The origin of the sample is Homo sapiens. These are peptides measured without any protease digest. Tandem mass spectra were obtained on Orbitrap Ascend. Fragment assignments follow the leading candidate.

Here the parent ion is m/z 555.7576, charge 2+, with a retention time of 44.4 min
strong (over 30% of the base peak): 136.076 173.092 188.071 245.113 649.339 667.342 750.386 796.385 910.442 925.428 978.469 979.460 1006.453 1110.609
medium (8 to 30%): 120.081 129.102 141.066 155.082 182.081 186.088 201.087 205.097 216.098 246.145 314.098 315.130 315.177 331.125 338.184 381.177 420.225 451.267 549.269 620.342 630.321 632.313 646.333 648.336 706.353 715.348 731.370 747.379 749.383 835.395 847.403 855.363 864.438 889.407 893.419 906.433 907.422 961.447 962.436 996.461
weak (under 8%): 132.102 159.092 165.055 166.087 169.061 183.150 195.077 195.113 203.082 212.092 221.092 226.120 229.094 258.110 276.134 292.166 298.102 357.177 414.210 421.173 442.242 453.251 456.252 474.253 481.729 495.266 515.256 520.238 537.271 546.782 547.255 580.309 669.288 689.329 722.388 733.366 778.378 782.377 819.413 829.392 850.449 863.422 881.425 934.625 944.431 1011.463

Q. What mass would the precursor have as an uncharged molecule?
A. 1109.501 Da, the result of (m/z minus 1.00728) times 2.

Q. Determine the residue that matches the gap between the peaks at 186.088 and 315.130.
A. Gap 129.042: glutamate (E), residue mass 129.043.

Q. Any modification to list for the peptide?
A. No modifications to list.

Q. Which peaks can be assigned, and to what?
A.
y1 +Y	182.081
y2 +R	338.184
y3 +I	451.267
y4 +E	580.309
y5 +S	667.342
y6 +E	796.385
y7 +E	925.428
y8 +A	996.461
b2 +NA	186.088
b3 +E	315.130
y6-H2O	778.378
y7-H2O	907.422
b2-NH3	169.061
b3-NH3	298.102
imm. Y	136.076

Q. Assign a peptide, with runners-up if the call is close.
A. NAEESEIRY
Assignment confidence: confident
Likely interfering peptide: KYQEVTNNL [z=2] - y1 132.102, y2 246.145, b2 292.166, b3 420.225, b4 549.269, b5 648.336, b6 749.383, b7 863.422